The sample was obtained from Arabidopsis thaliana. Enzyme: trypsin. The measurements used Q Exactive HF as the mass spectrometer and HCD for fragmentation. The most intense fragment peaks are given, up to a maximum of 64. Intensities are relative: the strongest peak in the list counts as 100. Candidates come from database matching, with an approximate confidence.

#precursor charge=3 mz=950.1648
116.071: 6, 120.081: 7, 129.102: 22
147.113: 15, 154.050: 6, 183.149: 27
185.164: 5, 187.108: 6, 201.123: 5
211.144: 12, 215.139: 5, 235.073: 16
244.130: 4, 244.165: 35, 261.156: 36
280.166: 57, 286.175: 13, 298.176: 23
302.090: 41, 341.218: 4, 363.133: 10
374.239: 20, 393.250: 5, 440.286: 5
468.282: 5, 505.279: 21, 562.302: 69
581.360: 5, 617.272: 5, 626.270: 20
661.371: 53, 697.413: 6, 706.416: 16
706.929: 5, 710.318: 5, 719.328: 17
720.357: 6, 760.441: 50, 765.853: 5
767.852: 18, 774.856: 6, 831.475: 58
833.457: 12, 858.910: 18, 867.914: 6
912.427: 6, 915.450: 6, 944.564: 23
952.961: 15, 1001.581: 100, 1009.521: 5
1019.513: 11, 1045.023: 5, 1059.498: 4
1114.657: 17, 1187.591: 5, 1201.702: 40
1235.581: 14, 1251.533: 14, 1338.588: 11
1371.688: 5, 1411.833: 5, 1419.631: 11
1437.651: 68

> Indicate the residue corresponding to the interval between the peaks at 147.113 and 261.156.
The step is 114.043; asparagine (N) has residue mass 114.043 and matches it.

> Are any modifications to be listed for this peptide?
None.

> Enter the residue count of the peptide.
Residues: 28.

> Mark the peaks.
147.11 = y1 +K; 261.16 = y2 +N; 374.24 = y3 +L; 505.28 = y4 +M; 562.30 = y5 +G; 661.37 = y6 +V; 760.44 = y7 +V; 831.48 = y8 +A; 944.56 = y9 +L; 1001.58 = y10 +G; 1114.66 = y11 +L; 1201.70 = y12 +S; 1411.83 = y14 +PL; 706.42 = y14²⁺; 187.11 = b2 +VS; 468.28 = b5 +PAI; 720.36 = b7 +DH; 833.46 = b8 +L; 1019.51 = b10 +DA; 1235.58 = b12 +TD; 1437.65 = b14 +SD; 719.33 = b14²⁺; 767.85 = b15²⁺ +P; 867.91 = b17²⁺ +LS; 952.96 = b19²⁺ +LG; 1009.52 = b20²⁺ +L; 1045.02 = b21²⁺ +A; 129.10 = y1-H2O; 244.13 = y2-NH3; 697.41 = y14-H2O²⁺; 1419.63 = b14-H2O; 710.32 = b14-H2O²⁺; 858.91 = b17-H2O²⁺; 915.45 = b18-H2O²⁺; 440.29 = a5; 183.15 = PL-CO internal; 201.12 = LS internal; 211.14 = PL internal; 280.17 = PLS-H2O internal; 298.18 = PLS internal; 341.22 = GLAV internal

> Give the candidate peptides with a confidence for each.
VSPAIDHLDATDSDPLSLGLAVVGMLNK
Match probability: 0.99